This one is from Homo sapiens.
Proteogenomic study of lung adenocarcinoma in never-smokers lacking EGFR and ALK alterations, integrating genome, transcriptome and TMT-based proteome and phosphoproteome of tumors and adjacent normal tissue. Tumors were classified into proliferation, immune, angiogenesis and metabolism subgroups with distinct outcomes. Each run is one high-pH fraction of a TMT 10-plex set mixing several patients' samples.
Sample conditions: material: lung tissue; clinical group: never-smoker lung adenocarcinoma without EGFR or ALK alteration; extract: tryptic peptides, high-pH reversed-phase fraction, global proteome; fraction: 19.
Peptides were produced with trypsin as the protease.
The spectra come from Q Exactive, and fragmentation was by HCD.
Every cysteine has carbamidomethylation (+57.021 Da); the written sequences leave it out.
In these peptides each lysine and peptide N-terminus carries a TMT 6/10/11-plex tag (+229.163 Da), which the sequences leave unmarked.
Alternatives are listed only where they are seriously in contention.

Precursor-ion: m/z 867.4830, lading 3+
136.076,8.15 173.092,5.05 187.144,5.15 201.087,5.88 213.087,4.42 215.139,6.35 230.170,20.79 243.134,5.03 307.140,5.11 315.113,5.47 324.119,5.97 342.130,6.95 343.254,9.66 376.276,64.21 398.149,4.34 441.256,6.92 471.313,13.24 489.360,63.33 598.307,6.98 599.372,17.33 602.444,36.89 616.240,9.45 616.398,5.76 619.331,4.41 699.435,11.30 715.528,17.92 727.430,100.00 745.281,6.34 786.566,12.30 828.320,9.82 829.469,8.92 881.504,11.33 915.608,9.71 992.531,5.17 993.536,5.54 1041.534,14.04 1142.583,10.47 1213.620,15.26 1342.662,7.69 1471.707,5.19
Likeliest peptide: LQQQPGCTAEETLEALILK
Certainty: very high
Mods: only the fixed ones
Precursor mass error: -1.0 ppm
Intensity explained: 84%
Backbone bonds with an ion: 16 of 18
Peak identities:
136.076,8.15 [?] 173.092,5.05 [internal-TA] 187.144,5.15 [internal-TL-CO] 201.087,5.88 [internal-AE] 213.087,4.42 [?] 215.139,6.35 [internal-TL] 230.170,20.79 [intact tag] 243.134,5.03 [internal-LE] 307.140,5.11 [?] 315.113,5.47 [internal-PGC] 324.119,5.97 [?] 342.130,6.95 [?] 343.254,9.66 [b1] 376.276,64.21 [y1] 398.149,4.34 [?] 441.256,6.92 [?] 471.313,13.24 [b2] 489.360,63.33 [y2] 598.307,6.98 [?] 599.372,17.33 [b3] 602.444,36.89 [y3] 616.240,9.45 [internal-PGCTAE] 616.398,5.76 [?] 619.331,4.41 [?] 699.435,11.30 [a4] 715.528,17.92 [y4] 727.430,100.00 [b4] 745.281,6.34 [?] 786.566,12.30 [y5] 828.320,9.82 [?] 829.469,8.92 [?] 881.504,11.33 [b6] 915.608,9.71 [y6] 992.531,5.17 [y16-H2O(2+)] 993.536,5.54 [?] 1041.534,14.04 [b7] 1142.583,10.47 [b8] 1213.620,15.26 [b9] 1342.662,7.69 [b10] 1471.707,5.19 [b11]